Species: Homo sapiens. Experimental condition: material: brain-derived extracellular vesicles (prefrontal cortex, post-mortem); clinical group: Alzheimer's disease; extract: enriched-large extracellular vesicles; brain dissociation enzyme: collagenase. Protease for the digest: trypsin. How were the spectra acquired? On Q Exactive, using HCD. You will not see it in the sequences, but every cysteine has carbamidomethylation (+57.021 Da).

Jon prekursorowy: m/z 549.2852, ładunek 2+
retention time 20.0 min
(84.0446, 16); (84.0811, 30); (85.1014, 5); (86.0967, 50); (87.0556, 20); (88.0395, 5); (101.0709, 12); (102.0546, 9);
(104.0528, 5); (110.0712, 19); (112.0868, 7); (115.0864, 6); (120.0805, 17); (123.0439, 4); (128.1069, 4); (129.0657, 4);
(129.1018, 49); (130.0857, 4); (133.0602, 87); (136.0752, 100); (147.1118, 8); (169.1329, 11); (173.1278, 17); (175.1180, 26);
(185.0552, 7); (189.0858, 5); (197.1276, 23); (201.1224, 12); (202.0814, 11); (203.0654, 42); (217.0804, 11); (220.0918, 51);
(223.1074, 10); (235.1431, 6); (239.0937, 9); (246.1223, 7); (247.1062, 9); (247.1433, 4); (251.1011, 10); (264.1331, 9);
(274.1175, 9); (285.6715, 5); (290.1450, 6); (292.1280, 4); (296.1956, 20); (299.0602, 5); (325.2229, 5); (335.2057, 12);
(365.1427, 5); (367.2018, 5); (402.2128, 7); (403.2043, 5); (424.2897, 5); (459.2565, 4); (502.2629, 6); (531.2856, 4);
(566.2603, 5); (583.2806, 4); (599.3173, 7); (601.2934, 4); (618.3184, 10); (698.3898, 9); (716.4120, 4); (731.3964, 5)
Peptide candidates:
- QYKPVVYSN: very low
Neutral mass: 1096.556 Da
Assignments: 84.0446 (Imm-Q-NH3), 84.0811 (Imm-K-NH3), 87.0556 (Imm-N), 101.0709 (a1), 133.0602 (y1), 136.0752 (Imm-Y), 169.1329 (int. PV-CO), 197.1276 (int. PV), 202.0814 (y2-H2O), 203.0654 (y2-NH3), 220.0918 (y2), 223.1074 (int. YS-CO), 251.1011 (int. YS), 264.1331 (a2), 274.1175 (b2-H2O), 292.1280 (b2), 296.1956 (int. PVV), 325.2229 (int. KPV), 365.1427 (y3-H2O), 402.2128 (b3-H2O), 403.2043 (b3-NH3), 424.2897 (int. KPVV), 459.2565 (int. PVVY), 599.3173 (b5-NH3), 698.3898 (b6-NH3)